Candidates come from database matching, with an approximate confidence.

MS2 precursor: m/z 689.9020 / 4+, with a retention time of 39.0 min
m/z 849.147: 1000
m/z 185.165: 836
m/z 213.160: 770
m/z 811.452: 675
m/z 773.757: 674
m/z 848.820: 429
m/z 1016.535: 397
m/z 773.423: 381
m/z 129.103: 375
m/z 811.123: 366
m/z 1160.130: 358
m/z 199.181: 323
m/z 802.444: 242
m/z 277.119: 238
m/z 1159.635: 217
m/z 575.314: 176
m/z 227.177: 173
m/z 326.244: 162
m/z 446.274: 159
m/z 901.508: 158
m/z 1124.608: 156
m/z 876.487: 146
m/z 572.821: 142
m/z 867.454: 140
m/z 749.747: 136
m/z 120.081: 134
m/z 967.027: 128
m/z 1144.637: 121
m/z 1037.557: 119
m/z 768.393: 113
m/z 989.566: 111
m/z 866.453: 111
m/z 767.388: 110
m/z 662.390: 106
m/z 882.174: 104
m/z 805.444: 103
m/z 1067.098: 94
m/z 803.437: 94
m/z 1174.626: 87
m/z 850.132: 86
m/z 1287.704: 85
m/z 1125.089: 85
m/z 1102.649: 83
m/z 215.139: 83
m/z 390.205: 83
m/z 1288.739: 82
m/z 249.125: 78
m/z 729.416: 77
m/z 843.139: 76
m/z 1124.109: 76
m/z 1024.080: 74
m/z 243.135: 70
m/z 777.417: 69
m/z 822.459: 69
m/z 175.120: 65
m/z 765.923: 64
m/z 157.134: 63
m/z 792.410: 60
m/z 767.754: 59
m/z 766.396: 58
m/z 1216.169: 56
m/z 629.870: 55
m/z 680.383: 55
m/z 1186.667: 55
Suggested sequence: IVILANSIFGRDVTIKDVNLEGITR (tentative); else IVILANSLFGRDVTIKDVNLEGITR (tentative)
Neutral mass: 2755.579 Da
Assignments for the leading candidate:
175.120	y1+
446.274	y4+
575.314	y5+
802.444	y7+
901.508	y8+
1016.535	y9+
1144.637	y10+
572.821	y10++
729.416	y13++
967.027	y17++
1067.098	y19++
1124.109	y20++
749.747	y20+++
1159.635	y21++
773.423	y21+++
1216.169	y22++
811.123	y22+++
848.820	y23+++
213.160	b2+
326.244	b3+
185.165	a2+
199.181	IL-CO internal
215.139	TI internal
227.177	IL internal
243.135	LE internal
120.081	imm(F)
773.757	y21+++ M+1
811.452	y22+++ M+1
849.147	y23+++ M+1
1124.608	y20++ M+1
1160.130	y21++ M+1

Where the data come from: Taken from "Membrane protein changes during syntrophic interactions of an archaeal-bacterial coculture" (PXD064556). The study's record names Nitratidesulfovibrio vulgaris str. Hildenborough and Methanococcus maripaludis S2. The protein sample was treated with trypsin for digestion. These are HCD spectra acquired on Orbitrap Exploris 480.